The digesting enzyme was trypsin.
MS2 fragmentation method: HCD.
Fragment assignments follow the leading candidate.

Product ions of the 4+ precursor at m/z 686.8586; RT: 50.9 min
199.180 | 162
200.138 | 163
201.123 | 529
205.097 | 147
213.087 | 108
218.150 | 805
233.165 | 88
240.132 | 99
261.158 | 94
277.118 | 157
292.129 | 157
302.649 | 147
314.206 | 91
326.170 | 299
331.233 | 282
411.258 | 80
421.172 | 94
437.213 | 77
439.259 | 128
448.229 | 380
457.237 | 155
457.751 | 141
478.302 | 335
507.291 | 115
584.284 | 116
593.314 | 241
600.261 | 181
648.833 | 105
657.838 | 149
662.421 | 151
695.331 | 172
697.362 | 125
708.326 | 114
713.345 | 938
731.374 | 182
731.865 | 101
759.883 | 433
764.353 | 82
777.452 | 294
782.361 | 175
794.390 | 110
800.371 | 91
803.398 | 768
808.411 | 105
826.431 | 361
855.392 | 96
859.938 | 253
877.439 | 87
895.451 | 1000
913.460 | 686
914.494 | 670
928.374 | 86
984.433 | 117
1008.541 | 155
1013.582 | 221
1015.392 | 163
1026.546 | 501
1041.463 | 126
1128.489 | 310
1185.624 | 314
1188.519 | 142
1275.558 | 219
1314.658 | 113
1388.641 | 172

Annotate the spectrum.
218.150 [y2] | 331.233 [y3] | 478.302 [y4] | 662.421 [y6] | 777.452 [y7] | 457.751 [y8^2] | 1013.582 [y9] | 507.291 [y9^2] | 1185.624 [y11] | 593.314 [y11^2] | 1314.658 [y12] | 657.838 [y12^2] | 731.374 [y13^2] | 759.883 [y14^2] | 803.398 [y15^2] | 859.938 [y16^2] | 600.261 [b6] | 713.345 [b7] | 826.431 [b8] | 913.460 [b9] | 457.237 [b9^2] | 1026.546 [b10] | 200.138 [y2-18] | 201.123 [y2-17] | 314.206 [y3-17] | 648.833 [y12-18^2] | 794.390 [y15-18^2] | 695.331 [b7-18] | 808.411 [b8-18] | 895.451 [b9-18] | 448.229 [b9-18^2] | 1008.541 [b10-18] | 205.097 [GF internal] | 213.087 [PD internal] | 233.165 [IF-28 internal] | 261.158 [IF internal] | 277.118 [FE internal] | 292.129 [SGF internal] | 326.170 [PDL internal] | 421.172 [SGFE internal] | 437.213 [HDAI internal]

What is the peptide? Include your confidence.
DGSKPDLISIISGFEGDVHDAIFIAK
Probability: 99%
Lower-ranked matches: none found

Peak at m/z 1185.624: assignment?
m/z 1185.624 is identified as y11, representing the last 11 residues (GDVHDAIFIAK), charge 1+.